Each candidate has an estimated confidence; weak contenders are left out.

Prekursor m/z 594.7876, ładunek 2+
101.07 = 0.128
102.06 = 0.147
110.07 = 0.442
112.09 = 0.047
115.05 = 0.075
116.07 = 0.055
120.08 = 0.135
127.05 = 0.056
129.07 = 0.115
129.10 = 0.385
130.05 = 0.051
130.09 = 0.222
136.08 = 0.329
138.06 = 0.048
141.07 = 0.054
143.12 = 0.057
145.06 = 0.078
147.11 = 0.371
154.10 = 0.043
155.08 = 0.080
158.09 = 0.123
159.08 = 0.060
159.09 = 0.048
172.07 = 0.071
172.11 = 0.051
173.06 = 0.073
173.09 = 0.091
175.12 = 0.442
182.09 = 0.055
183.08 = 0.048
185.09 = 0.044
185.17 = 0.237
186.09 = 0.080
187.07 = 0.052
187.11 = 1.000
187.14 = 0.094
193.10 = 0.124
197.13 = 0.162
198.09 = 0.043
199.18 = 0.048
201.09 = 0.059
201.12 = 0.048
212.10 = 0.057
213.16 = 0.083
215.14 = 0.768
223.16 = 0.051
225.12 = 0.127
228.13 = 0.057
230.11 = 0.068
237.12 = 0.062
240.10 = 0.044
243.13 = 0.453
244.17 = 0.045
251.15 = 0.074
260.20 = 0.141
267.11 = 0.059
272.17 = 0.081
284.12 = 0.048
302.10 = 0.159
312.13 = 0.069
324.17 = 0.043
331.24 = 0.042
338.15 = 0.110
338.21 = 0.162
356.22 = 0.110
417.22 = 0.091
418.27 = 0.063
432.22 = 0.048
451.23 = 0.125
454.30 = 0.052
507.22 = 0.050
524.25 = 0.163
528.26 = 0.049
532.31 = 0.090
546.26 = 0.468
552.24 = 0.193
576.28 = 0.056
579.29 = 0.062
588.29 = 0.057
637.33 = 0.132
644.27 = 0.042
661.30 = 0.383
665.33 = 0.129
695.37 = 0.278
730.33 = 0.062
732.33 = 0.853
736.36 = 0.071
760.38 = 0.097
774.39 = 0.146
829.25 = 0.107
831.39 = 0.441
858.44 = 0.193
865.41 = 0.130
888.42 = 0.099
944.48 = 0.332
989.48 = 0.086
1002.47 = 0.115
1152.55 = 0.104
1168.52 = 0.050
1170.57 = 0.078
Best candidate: DGELHIAEHPA (near certain, 99%)
PTMs: none; Molecular formula: C51H77N15O18; Bond coverage: 8 of 10; Species: Homo sapiens; Measured neutral mass: 1187.561 Da; Residues the ladder does not order: D1-G2, P10-A11
Peak assignments: 102.06 immonium E | 110.07 immonium H | 145.06 a2 | 173.06 b2 | 187.11 y2 | 302.10 b3 | 324.17 y3 | 338.15 AEH internal | 451.23 HIAE internal | 524.25 y5 | 552.24 b5 | 637.33 y6 | 665.33 b6 | 736.36 b7 | 774.39 y7 | 865.41 b8 | 1002.47 b9

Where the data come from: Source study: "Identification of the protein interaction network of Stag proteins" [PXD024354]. The material is from Homo sapiens. Sample details: strain: HCT116 RAD21-mAID-mClover OsTIR1; material: chromatin-bound protein immunoprecipitate. The proteins underwent trypsin digestion. The instrument was Q Exactive. Fragment peaks have been charge-reduced to 1+ wherever their charge could be determined.